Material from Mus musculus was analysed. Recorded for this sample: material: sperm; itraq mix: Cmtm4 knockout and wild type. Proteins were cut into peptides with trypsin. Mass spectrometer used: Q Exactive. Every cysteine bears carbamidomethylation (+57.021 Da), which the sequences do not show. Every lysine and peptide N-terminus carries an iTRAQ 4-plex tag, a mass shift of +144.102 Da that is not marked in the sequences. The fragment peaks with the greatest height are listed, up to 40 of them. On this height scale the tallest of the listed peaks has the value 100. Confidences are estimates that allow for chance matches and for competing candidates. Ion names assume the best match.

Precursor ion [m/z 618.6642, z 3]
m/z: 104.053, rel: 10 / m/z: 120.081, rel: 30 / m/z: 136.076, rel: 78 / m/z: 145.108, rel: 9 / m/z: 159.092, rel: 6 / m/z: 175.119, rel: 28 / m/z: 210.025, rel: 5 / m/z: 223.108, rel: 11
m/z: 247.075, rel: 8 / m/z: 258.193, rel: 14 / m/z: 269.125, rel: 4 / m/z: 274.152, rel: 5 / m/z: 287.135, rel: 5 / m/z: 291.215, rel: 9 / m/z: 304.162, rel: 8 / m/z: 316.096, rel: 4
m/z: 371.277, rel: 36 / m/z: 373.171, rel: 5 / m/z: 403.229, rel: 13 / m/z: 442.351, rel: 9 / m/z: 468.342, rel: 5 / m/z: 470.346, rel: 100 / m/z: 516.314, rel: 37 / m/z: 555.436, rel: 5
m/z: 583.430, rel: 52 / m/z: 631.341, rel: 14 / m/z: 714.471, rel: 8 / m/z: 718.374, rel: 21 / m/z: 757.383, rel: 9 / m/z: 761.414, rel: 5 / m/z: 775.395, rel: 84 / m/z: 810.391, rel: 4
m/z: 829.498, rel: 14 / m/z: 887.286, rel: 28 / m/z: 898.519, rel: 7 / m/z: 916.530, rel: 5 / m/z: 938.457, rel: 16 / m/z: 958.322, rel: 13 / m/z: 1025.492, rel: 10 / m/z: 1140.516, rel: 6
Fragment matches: {"Imm-M": 104.053, "Imm-Y": 136.076, "intact tag": 145.108, "y1": 175.119, "int. MD": 247.075, "b1": 258.193, "y2-17": 287.135, "y2": 304.162, "b2": 371.277, "int. GSDL": 373.171, "y3": 403.229, "a3": 442.351, "b3": 470.346, "y4": 516.314, "a4": 555.436, "b4": 583.430, "y5": 631.341, "b5": 714.471, "y6": 718.374, "y7-18": 757.383, "y7": 775.395, "b6": 829.498, "b7-18": 898.519, "b7": 916.530, "y8": 938.457, "y9": 1025.492, "y10": 1140.516}
Peptide call: IIVIMDSYGSDLVER
Confidence: 99%
Alternative assignments: none
Modifications: only the fixed ones | Molecular formula: C79[13C]3H136N19[15N]O26S | Precursor mass error: -1.0 ppm | Explained intensity: 82% | Bonds covered: 14 of 14 | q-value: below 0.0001 | Neutral mass: 1852.971 Da